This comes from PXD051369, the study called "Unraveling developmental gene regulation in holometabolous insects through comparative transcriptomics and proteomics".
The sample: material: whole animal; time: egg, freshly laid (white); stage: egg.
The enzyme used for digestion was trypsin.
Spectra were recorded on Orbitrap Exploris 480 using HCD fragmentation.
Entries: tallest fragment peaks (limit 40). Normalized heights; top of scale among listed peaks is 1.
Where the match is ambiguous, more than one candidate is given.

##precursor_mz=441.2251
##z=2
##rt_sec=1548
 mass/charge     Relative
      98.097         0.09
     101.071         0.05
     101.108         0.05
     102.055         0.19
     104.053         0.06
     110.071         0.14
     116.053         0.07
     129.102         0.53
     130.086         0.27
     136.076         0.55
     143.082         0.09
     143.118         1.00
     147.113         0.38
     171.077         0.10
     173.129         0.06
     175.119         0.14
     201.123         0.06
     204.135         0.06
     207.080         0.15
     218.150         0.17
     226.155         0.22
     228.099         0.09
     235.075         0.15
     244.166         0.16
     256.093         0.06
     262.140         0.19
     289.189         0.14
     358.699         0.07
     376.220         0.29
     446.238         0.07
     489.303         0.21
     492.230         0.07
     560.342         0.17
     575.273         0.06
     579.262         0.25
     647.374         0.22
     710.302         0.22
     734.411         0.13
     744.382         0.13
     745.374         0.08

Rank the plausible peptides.
M[+15.9949]SSALSAAK, confident

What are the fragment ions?
129.102 [y1-H2O], 147.113 [y1], 376.220 [y4], 130.086 [y1-NH3], 647.374 [y7], 489.303 [y5], 560.342 [y6], 218.150 [y2], 207.080 [a2], 235.075 [b2], 289.189 [y3], 734.411 [y8], 171.077 [b2-CH4SO], 358.699 [y8-H2O²⁺], 104.053 [immonium M], 201.123 [y2-NH3], 101.108 [immonium K]

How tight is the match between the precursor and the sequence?
The m/z should be 441.2235 in theory, so the error is +3.7 ppm.